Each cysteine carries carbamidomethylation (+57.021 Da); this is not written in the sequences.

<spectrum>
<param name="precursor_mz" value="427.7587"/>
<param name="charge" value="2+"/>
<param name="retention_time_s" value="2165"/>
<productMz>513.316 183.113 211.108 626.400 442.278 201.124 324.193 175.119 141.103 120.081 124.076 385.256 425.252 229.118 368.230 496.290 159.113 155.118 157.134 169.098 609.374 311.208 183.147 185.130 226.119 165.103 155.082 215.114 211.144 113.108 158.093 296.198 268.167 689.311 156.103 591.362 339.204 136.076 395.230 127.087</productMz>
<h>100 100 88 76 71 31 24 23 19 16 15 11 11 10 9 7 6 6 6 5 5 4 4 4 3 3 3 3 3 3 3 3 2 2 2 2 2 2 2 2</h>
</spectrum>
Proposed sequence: (ac)-SVLAGPLR
Certainty: confident, 99%
Formula: C38H67N11O11
Backbone bonds with an ion: 5 of 7
From protein: DNA-(apurinic or apyrimidinic site) endonuclease 2 (APEX2, Q9UBZ4)
Residues: 458-465
Taxon: Homo sapiens
Residues whose order the peaks leave open: S1-V2, P6-L7
Explained peaks: 127.087 is internal GP-CO, 155.082 is internal GP, 157.134 is internal LA-CO, 158.093 is y(1)-NH3, 175.119 is y(1), 185.130 is internal LA, 201.124 is a(2), 211.108 is b(2)-H2O, 211.144 is internal PL, 226.119 is internal AGP, 229.118 is b(2), 268.167 is internal GPL, 324.193 is b(3)-H2O, 339.204 is internal LAGP, 368.230 is y(3)-NH3, 385.256 is y(3), 395.230 is b(4)-H2O, 425.252 is y(4)-NH3, 442.278 is y(4), 496.290 is y(5)-NH3, 513.316 is y(5), 609.374 is y(6)-NH3, 626.400 is y(6)

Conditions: The sample is from Homo sapiens. Enzymatic digestion was performed using trypsin. The spectra were recorded with HCD fragmentation.